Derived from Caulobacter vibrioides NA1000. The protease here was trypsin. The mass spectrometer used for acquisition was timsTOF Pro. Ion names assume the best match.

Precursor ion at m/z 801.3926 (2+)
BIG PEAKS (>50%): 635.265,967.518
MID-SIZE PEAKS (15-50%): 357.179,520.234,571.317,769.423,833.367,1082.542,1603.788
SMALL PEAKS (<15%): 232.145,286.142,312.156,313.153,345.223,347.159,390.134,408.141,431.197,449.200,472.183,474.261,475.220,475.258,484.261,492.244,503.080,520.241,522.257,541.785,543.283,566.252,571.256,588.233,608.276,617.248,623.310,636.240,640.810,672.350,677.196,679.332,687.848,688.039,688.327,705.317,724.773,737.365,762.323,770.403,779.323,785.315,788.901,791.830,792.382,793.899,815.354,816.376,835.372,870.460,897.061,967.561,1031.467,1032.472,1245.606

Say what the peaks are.
y2 at 232.145, y3 at 345.223, y4 at 474.261, y5 at 571.317, y7 at 769.423, y8 at 870.460, y9 at 967.518, y9++ at 484.261, y10 at 1082.542, y10++ at 541.785, y11 at 1245.606, y11++ at 623.310, y13++ at 737.365, b4 at 357.179, b5 at 520.241, b6 at 635.265, b8 at 833.367, b10 at 1031.467, y9-H2O++ at 475.258, b6-H2O at 617.248, b8-H2O at 815.354, a5 at 492.244, precursor-H2O++ at 792.382, internal GVQ[+0.9840] at 286.142, internal Q[+0.9840]YD at 408.141, internal GVQ[+0.9840]Y at 449.200

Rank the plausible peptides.
#1 AGVQ[+0.9840]YDPTPTPEIGR: near certain

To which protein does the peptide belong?
Long-chain fatty acid transport protein (CCNA_02179, A0A0H3CA13), residues 345 to 359.

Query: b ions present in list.
b4, b5, b6, b8 and b10.

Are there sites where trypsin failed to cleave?
Zero missed sites.

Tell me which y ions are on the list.
y2, y3, y4, y5, y7, y8, y9, y10, y11 and y13.